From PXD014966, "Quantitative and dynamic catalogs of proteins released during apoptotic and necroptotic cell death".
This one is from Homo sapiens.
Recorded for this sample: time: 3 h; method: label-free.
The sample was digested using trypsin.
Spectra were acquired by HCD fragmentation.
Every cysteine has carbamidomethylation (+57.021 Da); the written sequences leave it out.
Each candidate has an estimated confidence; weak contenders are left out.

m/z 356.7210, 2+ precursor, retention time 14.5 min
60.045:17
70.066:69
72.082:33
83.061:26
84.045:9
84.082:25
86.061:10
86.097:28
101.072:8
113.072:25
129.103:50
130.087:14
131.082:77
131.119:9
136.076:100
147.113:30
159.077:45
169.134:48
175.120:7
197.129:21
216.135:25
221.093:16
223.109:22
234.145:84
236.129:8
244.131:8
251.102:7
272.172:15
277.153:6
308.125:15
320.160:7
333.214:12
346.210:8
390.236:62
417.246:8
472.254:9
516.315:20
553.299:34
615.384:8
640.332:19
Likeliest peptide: PVVAAQK
Estimated probability: 0.90
Modified residues: none
Formula: C32H57N9O9
Monoisotopic mass: 711.4279 Da
Explained intensity: 34%
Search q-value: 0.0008
Organism: Homo sapiens
Order not shown by the fragments: A5-Q6
Ion assignments:
immonium P 70.066
immonium V 72.082
immonium Q-NH3 84.045
immonium K-NH3 84.082
immonium Q 101.072
y1-H2O 129.103
y1-NH3 130.087
y1 147.113
a2 169.134
b2 197.129
y3 346.210
y4 417.246
y5 516.315
y6 615.384